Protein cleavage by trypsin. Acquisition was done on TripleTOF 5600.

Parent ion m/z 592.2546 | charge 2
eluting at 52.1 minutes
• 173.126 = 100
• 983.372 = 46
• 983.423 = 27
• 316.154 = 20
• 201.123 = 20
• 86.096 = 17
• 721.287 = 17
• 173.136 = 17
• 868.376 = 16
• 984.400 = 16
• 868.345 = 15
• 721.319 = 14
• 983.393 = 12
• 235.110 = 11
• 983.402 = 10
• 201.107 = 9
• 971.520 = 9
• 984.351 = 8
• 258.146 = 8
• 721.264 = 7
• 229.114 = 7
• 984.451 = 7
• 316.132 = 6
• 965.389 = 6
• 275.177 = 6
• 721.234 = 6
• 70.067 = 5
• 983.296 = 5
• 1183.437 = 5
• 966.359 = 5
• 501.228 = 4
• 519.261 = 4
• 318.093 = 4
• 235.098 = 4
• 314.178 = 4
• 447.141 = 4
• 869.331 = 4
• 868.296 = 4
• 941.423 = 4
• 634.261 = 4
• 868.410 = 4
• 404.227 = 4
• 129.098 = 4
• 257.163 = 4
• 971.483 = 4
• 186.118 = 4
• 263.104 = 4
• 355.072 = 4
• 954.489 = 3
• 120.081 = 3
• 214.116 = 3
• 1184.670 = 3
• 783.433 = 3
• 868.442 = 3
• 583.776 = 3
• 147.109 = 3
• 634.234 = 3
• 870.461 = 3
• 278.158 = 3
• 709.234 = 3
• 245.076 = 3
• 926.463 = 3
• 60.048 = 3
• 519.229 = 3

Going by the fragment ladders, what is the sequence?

For precursor m/z 592.2546 and charge 2+: neutral mass 1182.495 Da.

y series, C-terminal residue first, counted from water plus a proton (19.018):
y1 147.109: +128.091 = K
y2 275.177: +128.068 = Q
y3 404.227: +129.050 = E
y5 634.261: +230.034 = possibly D + D
y6 721.287: +87.026 = S
y8 983.393: +262.106 = a gap (could be D + F, in either order)
Remaining mass between the last y ion and MH+: 200.11 = a gap (could be L/I + S, or T + V, in either order)

b ladder from the N-terminus, baseline proton = 1.007:
b2 201.123: +200.116 = a gap (could be L/I + S, or T + V, in either order)
b3 316.154: +115.031 = D

b 316.154 plus y 721.287 differs from the neutral mass plus two protons by 147.07 = F

The steps fix <200.116>DFS<230.034>EQK, where a mass stands for residues that they leave open.

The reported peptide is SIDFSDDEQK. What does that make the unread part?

200.116: SI, 200.116 by calculation
230.034: DD, 230.054 by calculation
Whole peptide: calculated 1182.504 Da, measured 1182.495.

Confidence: 0.99
Ions assigned:
  147.109 y1
  275.177 y2
  404.227 y3
  519.229 y4
  634.261 y5
  721.287 y6
  868.376 y7
  983.393 y8
  201.123 b2
  316.154 b3
  257.163 y2-H2O
  258.146 y2-NH3
  501.228 y4-H2O
  965.389 y8-H2O
  966.359 y8-NH3
  173.126 a2
  229.114 internal ID
  235.110 internal FS
  245.076 internal DE
  263.104 internal DF
  318.093 internal SDD
  447.141 internal SDDE
  86.096 imm. L/I
  120.081 imm. F